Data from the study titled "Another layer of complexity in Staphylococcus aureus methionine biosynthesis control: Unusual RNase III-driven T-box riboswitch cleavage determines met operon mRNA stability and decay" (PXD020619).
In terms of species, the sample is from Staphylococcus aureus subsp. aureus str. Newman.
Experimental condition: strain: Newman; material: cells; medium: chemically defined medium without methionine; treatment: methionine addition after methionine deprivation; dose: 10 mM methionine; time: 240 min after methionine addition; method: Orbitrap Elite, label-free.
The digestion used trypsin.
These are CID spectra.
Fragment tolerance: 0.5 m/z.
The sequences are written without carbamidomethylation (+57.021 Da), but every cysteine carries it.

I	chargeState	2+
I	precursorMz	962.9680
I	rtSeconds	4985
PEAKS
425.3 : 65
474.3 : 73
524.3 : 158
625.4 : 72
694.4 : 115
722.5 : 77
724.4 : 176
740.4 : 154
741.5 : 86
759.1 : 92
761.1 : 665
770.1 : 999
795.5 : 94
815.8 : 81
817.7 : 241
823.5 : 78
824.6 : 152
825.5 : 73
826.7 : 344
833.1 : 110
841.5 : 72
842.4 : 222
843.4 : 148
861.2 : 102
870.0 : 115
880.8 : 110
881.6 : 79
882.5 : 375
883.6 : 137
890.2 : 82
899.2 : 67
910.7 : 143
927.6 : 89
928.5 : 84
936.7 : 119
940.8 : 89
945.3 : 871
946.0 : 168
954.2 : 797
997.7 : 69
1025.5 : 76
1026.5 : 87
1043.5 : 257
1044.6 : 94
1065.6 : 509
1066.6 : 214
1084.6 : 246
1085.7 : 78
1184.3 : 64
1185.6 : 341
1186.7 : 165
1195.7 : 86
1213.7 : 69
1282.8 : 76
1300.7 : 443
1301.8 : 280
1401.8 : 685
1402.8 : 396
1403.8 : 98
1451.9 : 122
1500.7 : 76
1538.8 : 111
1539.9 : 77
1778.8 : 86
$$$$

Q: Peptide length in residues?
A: Peptide length = 17 residues.

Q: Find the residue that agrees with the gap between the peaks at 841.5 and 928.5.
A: Measured gap 87.0 versus residue mass 87.0: a match to serine (S).

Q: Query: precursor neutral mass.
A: 1923.921 Da; that is (m/z − 1.00728) times 2.

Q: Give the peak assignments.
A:
mz,ion
474.3,y4
694.4,y6
795.5,y7
882.5,y8
997.7,y9
1084.6,y10
1185.6,y11
1300.7,y12
1401.8,y13
1538.8,y14
770.1,y14++
826.7,y15++
870.0,y16++
524.3,b4
625.4,b5
740.4,b6
841.5,b7
928.5,b8
1043.5,b9
1778.8,b16
890.2,b16++
1282.8,y12-H2O
761.1,y14-H2O++
817.7,y15-H2O++
861.2,y16-H2O++
722.5,b6-H2O
823.5,b7-H2O
1025.5,b9-H2O
1213.7,b11-H2O
954.2,precursor-H2O++
741.5,b6 M+1
883.6,y8 M+1
1044.6,b9 M+1
1085.7,y10 M+1
1186.7,y11 M+1
1301.8,y12 M+1
1402.8,y13 M+1
1539.9,y14 M+1

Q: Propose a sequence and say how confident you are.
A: WSIHTDTSDSTGYTLLK [0.99]

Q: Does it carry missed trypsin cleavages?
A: The peptide contains none.